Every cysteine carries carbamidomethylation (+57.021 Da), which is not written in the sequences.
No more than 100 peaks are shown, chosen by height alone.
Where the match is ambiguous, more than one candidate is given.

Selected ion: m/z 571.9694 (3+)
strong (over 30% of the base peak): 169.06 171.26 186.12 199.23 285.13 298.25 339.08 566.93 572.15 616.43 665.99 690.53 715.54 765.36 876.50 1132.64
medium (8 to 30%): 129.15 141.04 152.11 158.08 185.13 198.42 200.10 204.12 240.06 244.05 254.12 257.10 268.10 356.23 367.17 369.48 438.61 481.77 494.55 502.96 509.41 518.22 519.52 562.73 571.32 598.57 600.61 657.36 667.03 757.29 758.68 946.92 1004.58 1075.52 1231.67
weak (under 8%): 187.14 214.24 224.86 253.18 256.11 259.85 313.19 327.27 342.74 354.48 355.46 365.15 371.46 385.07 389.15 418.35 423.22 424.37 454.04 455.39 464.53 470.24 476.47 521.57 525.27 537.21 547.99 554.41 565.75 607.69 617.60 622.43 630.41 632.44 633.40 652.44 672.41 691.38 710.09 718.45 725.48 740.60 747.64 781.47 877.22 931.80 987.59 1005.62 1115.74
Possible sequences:
1. ANVVVVGAQWGDEGKGK 99%
Mass error: +1.0 ppm | Share of listed intensity explained: 51% | Backbone bonds with an ion: 11 of 16 | Organism: Methylorubrum extorquens | Order not shown by the fragments: A1-N2, G11-D12, E13-K15, G16-K17
Fragment assignments:
204.12 y2
518.22 y5
259.85 y5^2+
690.53 y7
876.50 y8
1004.58 y9
502.96 y9^2+
1075.52 y10
1132.64 y11
566.93 y11^2+
1231.67 y12
616.43 y12^2+
665.99 y13^2+
715.54 y14^2+
765.36 y15^2+
186.12 b2
285.13 b3
129.15 y1-H2O
672.41 y7-H2O
268.10 b3-NH3
367.17 b4-NH3
622.43 b7-NH3
158.08 a2
455.39 a5
554.41 a6
691.38 y7 isotope
1005.62 y9 isotope

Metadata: Derived from Methylorubrum extorquens PA1. The sample: strain: PA1; material: bacterial cells; setting: in planta (Arabidopsis thaliana phyllosphere). Proteolytic enzyme: trypsin. Which instrument and fragmentation? Orbitrap Fusion and HCD. Fragment m/z values are accurate only to about 0.5.